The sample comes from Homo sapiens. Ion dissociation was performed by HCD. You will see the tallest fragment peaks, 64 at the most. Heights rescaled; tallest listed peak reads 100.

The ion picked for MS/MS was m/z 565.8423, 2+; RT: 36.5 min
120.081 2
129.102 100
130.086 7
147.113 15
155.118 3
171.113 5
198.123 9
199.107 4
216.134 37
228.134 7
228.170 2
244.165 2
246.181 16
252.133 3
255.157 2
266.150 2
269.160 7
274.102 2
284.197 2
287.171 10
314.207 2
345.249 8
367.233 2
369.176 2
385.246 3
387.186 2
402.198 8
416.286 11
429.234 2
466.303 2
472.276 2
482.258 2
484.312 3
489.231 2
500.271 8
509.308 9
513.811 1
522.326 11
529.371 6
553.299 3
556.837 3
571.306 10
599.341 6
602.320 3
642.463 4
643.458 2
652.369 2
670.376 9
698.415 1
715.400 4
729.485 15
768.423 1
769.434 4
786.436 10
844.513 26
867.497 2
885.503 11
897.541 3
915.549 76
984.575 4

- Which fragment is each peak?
  147.113 -> y1, 246.181 -> y2, 345.249 -> y3, 416.286 -> y4, 529.371 -> y5, 729.485 -> y7, 844.513 -> y8, 915.549 -> y9, 522.326 -> y10++, 216.134 -> b2, 287.171 -> b3, 402.198 -> b4, 489.231 -> b5, 715.400 -> b7, 786.436 -> b8, 885.503 -> b9, 984.575 -> b10, 129.102 -> y1-H2O, 130.086 -> y1-NH3, 228.170 -> y2-H2O, 897.541 -> y9-H2O, 513.811 -> y10-NH3++, 198.123 -> b2-H2O, 199.107 -> b2-NH3, 269.160 -> b3-H2O, 768.423 -> b8-H2O, 867.497 -> b9-H2O, 556.837 -> prec-H2O++, 171.113 -> int. AV, 274.102 -> int. ADS, 284.197 -> int. LAV, 314.207 -> int. SLL, 385.246 -> int. SLLA, 387.186 -> int. ADSL, 429.234 -> int. DSLL

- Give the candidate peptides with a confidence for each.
  SKADSLLAVVK, near certain, 99%